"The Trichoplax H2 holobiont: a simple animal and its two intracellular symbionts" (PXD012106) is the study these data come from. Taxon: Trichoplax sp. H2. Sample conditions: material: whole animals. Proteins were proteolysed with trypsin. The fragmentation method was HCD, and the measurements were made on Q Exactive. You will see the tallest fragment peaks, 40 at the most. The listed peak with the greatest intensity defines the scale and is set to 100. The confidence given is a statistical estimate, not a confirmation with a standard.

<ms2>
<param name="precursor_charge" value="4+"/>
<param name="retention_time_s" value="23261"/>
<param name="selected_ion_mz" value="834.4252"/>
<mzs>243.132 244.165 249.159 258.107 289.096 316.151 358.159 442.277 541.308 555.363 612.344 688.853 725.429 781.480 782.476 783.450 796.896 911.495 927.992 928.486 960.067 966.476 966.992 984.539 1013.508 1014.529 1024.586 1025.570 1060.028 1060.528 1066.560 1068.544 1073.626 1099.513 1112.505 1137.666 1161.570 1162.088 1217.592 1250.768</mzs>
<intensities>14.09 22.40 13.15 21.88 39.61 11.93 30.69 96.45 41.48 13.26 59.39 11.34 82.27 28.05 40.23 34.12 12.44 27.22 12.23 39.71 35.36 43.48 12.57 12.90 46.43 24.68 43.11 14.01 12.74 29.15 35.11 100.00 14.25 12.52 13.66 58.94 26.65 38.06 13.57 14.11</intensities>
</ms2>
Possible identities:
* KAGANVAIC(cam)QWGFDDEANHLLLQNNLPAVR - 0.90
PTMs: carbamidomethylation on C9
Formula: C146H228N44O44S
Backbone bonds with an ion: 12 of 29
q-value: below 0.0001
From protein: T-complex protein 1 subunit epsilon (TRIADDRAFT_37252, B3RQ14)
Location: 295-324
Observed mass: 3333.672 Da
Peak identities:
y19^2: 1068.54
y4: 442.28
b8: 725.43
b7: 612.34
y10: 1137.67
b10: 1013.51
y9: 1024.59
b6: 541.31
int(C(cam)Q): 289.10
y7: 783.45
y19-NH3^2 isotope: 1060.53
y8: 911.50
y20^2: 1161.57
y11: 1250.77
y5: 555.36
y19-NH3^2: 1060.03
b20^2: 1099.51